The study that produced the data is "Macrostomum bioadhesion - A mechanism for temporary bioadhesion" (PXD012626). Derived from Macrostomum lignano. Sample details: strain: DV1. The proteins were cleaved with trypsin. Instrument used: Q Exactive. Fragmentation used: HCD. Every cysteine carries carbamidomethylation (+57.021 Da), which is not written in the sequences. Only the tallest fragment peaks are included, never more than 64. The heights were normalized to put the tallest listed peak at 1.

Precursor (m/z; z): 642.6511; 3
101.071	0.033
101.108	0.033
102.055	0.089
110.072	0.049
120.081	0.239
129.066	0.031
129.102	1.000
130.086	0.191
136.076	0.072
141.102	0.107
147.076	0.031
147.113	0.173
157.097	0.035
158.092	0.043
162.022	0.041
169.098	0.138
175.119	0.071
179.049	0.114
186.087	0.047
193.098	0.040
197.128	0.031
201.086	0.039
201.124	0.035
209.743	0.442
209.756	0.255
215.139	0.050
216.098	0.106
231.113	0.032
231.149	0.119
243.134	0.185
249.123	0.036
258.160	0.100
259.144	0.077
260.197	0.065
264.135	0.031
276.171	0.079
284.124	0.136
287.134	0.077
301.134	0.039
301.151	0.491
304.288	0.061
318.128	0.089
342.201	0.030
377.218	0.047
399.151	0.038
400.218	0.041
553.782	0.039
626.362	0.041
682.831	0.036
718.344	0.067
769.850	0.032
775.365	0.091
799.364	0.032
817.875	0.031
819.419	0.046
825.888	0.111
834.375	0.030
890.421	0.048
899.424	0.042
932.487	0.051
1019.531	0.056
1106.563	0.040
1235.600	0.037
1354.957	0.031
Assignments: 147.113 = y1 +K; 260.197 = y2 +L; 819.419 = y6; 932.487 = y7 +I; 1019.531 = y8 +S; 1106.563 = y9 +S; 553.782 = y9++; 1235.600 = y10 +E; 682.831 = y11++ +E; 718.344 = y12++ +A; 775.365 = y13++ +N; 825.888 = y14++ +T; 899.424 = y15++ +F; 276.171 = b2 +KF; 377.218 = b3 +T; 769.850 = b13++; 890.421 = b15++ +QL; 129.102 = y1-H2O; 130.086 = y1-NH3; 258.160 = b2-H2O; 259.144 = b2-NH3; 101.108 = a1; 287.134 = int(TNA); 101.071 = imm Q; 102.055 = imm E; 120.081 = imm F
ID: KFTNAEESSICRDQLK, confident
Modified residues: only the fixed ones; Chemical formula: C80H132N24O29S; Monoisotopic mass: 1924.9313 Da; Error: +0.1 ppm; Cleavages seen: 13 of 15; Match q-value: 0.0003